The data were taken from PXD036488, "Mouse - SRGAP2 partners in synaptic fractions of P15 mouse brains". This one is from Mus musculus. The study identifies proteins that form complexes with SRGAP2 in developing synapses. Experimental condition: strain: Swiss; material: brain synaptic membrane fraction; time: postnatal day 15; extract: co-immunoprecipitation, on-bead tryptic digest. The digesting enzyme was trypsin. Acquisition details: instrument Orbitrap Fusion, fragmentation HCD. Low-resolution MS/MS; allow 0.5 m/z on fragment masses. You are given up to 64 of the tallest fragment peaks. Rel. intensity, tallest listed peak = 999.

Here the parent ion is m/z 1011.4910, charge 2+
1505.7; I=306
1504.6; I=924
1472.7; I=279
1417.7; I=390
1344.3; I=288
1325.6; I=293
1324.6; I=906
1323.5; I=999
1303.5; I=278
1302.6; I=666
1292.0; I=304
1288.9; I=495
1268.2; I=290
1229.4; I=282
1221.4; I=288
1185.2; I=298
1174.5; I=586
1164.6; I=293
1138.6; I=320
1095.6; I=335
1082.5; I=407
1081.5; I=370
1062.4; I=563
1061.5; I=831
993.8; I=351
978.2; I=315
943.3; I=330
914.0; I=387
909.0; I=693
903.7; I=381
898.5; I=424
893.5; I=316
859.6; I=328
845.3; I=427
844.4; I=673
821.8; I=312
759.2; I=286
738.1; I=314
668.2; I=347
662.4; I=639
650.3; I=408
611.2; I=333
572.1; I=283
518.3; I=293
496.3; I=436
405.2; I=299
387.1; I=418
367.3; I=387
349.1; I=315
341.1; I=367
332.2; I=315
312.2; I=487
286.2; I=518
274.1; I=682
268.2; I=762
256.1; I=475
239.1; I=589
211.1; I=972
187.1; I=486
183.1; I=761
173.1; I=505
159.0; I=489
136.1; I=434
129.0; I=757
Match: TATMLSDGAIYSSIDFTTK
Conf.: 99%
PTMs: none | Theoretical neutral mass: 2020.9663 Da | Precursor error: +0.6 ppm | Intensity explained: 35% | Bond coverage: 12 of 18 | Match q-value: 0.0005 | Species: Mus musculus | Residues the ladder does not order: T1-A2, G8-A9, S12-I14, T17-K19
Interpreted peaks:
* 129.0 = y1-H2O
* 136.1 = imm. Y
* 173.1 = b2
* 256.1 = b3-H2O
* 274.1 = b3
* 349.1 = y3
* 387.1 = b4-H2O
* 405.2 = b4
* 496.3 = y4
* 518.3 = b5
* 611.2 = y5
* 759.2 = b8-H2O
* 898.5 = y8
* 1061.5 = y9
* 1062.4 = y9 iso1
* 1174.5 = y10
* 1302.6 = y12
* 1303.5 = y12 iso1
* 1417.7 = y13
* 1504.6 = y14
* 1505.7 = y14 iso1